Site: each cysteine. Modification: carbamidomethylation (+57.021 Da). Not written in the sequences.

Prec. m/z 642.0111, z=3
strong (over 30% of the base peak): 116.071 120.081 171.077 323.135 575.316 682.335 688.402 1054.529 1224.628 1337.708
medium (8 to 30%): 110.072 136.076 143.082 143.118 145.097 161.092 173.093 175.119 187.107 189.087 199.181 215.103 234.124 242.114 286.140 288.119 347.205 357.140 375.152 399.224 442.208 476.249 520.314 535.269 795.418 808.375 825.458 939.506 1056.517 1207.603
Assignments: 175.12 -> y1 +R; 347.21 -> y3 +TA; 476.25 -> y4 +E; 575.32 -> y5 +V; 688.40 -> y6 +L; 825.46 -> y7 +H; 939.51 -> y8 +N; 1054.53 -> y9 +D; 1224.63 -> y11 +GI; 1337.71 -> y12 +I; 189.09 -> b2 +ST; 375.15 -> b4 +AD; 1207.60 -> y11-NH3; 171.08 -> b2-H2O; 242.11 -> b3-H2O; 357.14 -> b4-H2O; 161.09 -> a2; 145.10 -> int(TA-CO); 173.09 -> int(TA); 187.11 -> int(DV-CO); 215.10 -> int(DV); 286.14 -> int(ADV); 288.12 -> int(TAD); 399.22 -> int(ADVL); 110.07 -> imm(H)
Sequence: STADVLIGIDNHLVETAR
Probability correct: 99%
PTMs: none | Monoisotopic mass: 1923.0062 Da | Precursor mass error: +2.8 ppm | Intensity explained: 64% | Cleavages seen: 12 of 17 | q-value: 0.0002 | Protein: Thiamine ABC transporter thiamine-binding protein (TPE_0301, S5ZJR9) | Observed mass: 1923.011 Da

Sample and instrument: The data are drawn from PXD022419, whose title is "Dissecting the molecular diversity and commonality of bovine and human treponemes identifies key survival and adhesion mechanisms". Conditions of this sample: organism: Treponema pedis; material: cell pellet. Enzyme used for proteolysis: trypsin. MS/MS acquired on Q Exactive.